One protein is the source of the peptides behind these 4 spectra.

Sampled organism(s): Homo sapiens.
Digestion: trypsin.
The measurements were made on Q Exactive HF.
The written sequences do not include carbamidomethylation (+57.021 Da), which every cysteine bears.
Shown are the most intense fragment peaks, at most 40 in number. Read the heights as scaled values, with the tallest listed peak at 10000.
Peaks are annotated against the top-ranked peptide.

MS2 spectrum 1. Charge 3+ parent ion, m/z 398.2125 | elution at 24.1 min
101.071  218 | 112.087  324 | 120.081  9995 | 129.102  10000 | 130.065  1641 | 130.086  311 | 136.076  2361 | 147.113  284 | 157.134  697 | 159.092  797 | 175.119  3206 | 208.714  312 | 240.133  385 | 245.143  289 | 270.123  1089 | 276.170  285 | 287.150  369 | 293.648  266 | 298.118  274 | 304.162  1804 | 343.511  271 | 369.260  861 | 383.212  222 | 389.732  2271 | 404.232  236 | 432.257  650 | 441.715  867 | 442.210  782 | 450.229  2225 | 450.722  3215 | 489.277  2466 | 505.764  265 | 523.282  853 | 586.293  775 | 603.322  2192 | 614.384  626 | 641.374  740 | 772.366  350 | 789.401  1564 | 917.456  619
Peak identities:
* 175.119 = y1+ +R
* 304.162 = y2+ +E
* 432.257 = y3+ +K
* 489.277 = y4+ +G
* 245.143 = y4++
* 603.322 = y5+ +N
* 789.401 = y6+ +W
* 917.456 = y7+ +Q
* 523.282 = y8++ +K
* 276.170 = b2+ +FK
* 404.232 = b3+ +Q
* 586.293 = y5-NH3+
* 293.648 = y5-NH3++
* 772.366 = y6-NH3+
* 450.229 = y7-H2O++
* 450.722 = y7-NH3++
* 101.071 = Q immonium
* 112.087 = R-NH3 immonium
* 120.081 = F immonium
* 159.092 = W immonium
Sequences that fit: {"FKQWNGKER": "near certain, 99%"}

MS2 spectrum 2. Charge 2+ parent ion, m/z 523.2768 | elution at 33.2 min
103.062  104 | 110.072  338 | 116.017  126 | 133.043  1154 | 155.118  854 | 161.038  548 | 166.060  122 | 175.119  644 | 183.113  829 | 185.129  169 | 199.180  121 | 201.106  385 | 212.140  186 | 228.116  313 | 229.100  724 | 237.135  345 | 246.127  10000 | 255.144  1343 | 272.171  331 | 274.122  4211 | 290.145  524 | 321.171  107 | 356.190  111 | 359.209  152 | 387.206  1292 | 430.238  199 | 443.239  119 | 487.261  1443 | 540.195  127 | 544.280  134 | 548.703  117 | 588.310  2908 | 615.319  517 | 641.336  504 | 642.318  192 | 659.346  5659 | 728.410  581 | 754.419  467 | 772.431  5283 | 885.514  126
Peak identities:
* 175.119 = y1+ +R
* 272.171 = y2+ +P
* 430.238 = y4+ +GT
* 487.261 = y5+ +G
* 588.310 = y6+ +T
* 659.346 = y7+ +A
* 772.431 = y8+ +I
* 885.514 = y9+ +L
* 274.122 = b2+ +CL
* 387.206 = b3+ +I
* 255.144 = y2-NH3+
* 356.190 = y3-NH3+
* 641.336 = y7-H2O+
* 642.318 = y7-NH3+
* 321.171 = y7-H2O++
* 754.419 = y8-H2O+
* 133.043 = a1+
* 246.127 = a2+
* 359.209 = a3+
* 185.129 = int. IA
Sequences that fit: {"CLIATGGTPR": "near certain, 99%"}

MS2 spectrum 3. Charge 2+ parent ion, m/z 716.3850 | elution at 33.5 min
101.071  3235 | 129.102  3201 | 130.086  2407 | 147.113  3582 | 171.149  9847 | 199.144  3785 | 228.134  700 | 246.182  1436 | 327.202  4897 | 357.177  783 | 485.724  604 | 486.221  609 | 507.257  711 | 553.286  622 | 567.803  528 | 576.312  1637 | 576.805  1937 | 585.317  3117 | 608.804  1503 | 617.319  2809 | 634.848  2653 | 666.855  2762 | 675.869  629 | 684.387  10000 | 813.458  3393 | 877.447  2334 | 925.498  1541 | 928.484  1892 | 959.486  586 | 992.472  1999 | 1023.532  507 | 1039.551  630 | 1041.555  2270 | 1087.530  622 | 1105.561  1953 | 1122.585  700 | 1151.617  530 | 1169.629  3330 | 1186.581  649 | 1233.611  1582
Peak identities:
* 147.113 = y1+ +K
* 246.182 = y2+ +V
* 507.257 = y4+ +NM[+15.9949]
* 877.447 = y7+ +VRD
* 992.472 = y8+ +D
* 1105.561 = y9+ +L
* 553.286 = y9++
* 1233.611 = y10+ +Q
* 617.319 = y10++
* 666.855 = y11++ +V
* 199.144 = b2+ +VV
* 327.202 = b3+ +Q
* 925.498 = b8+
* 1039.551 = b9+ +N
* 1186.581 = b10+ +M[+15.9949]
* 129.102 = y1-H2O+
* 130.086 = y1-NH3+
* 813.458 = y7-CH4SO+
* 928.484 = y8-CH4SO+
* 1169.629 = y10-CH4SO+
* 585.317 = y10-CH4SO++
* 608.804 = y10-NH3++
* 634.848 = y11-CH4SO++
* 1122.585 = b10-CH4SO+
* 171.149 = a2+
* 684.387 = p-CH4SO++
* 228.134 = int. VQ
* 357.177 = int. QLD
* 101.071 = Q immonium
Sequences that fit: {"VVQLDVRDNM[+15.9949]VK": "near certain, 99%"}

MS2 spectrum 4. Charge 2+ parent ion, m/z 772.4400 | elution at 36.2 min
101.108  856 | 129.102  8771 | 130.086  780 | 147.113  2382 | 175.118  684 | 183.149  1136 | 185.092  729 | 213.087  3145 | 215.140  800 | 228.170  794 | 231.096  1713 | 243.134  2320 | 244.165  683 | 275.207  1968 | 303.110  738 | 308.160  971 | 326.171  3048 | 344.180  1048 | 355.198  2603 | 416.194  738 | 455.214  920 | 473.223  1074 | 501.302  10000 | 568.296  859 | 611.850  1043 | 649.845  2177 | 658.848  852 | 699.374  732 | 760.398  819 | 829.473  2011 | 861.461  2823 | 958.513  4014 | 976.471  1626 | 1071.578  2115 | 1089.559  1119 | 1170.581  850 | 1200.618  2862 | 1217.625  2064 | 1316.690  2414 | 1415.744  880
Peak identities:
* 147.113 = y1+ +K
* 861.461 = y7+
* 976.471 = y8+ +D
* 1089.559 = y9+ +L
* 1217.625 = y10+ +Q
* 1316.690 = y11+ +V
* 658.848 = y11++
* 1415.744 = y12+ +V
* 228.170 = b2+ +KV
* 649.845 = b11++
* 699.374 = b12++ +V
* 129.102 = y1-H2O+
* 130.086 = y1-NH3+
* 1071.578 = y9-H2O+
* 1200.618 = y10-NH3+
* 101.108 = a1+
Sequences that fit: {"KVVQLDVRDNMVK": "very likely, 90%"}
Probably mixed in: ETIEIETQVPEKK/2 at m/z 772.41, with b2+ 231.096, y2+ 275.207, b3+ 344.180, b4+ 473.223, y4+ 501.302, y7+ 829.473, y8+ 958.513

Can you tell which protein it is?
Apoptosis-inducing factor 1, mitochondrial (AIFM1, O95831).

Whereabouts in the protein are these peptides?
FKQWNGKER (193-201), KVVQLDVRDNMVK (232-244), VVQLDVRDNMVK (233-244), CLIATGGTPR (256-265).

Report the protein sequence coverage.
Residue count: 32 covered of 613 total (5%).